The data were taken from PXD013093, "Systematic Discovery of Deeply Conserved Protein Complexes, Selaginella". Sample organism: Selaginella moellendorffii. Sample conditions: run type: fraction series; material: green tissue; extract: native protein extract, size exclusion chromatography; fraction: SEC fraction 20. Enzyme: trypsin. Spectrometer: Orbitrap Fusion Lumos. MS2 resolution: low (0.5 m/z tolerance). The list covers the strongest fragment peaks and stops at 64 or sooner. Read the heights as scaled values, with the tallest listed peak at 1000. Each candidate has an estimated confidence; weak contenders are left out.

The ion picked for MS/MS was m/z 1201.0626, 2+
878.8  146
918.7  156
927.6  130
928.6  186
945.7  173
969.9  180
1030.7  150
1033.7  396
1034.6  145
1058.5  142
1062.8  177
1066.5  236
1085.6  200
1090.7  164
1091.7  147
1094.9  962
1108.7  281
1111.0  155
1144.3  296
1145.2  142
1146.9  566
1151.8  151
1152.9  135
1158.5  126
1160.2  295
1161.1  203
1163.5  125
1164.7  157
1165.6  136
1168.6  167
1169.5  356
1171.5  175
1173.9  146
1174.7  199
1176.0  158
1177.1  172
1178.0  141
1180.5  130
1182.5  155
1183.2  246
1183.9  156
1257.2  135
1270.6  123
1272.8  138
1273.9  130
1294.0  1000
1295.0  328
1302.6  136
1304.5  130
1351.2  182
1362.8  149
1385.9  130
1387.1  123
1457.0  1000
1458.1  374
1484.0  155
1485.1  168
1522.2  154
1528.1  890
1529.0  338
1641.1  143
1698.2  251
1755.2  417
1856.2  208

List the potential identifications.
NVGAGM[+15.9949]TGGLAYFLDEDDTLTPK - 99%

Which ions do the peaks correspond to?
918.7,y8
927.6,b11-H2O
928.6,b11-NH3 or y17 2+
945.7,b11
1033.7,y9
1034.6,y9 13C
1066.5,y20 2+
1090.7,b12-H2O
1094.9,y21 2+
1108.7,b12
1146.9,y10
1294.0,y11
1295.0,y11 13C
1457.0,y12
1458.1,y12 13C
1484.0,b15
1485.1,b15 13C
1528.1,y13
1529.0,y13 13C
1641.1,y14
1698.2,y15
1755.2,y16
1856.2,y17

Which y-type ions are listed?
y8, y9, y10, y11, y12, y13, y14, y15, y16, y17, y20 and y21.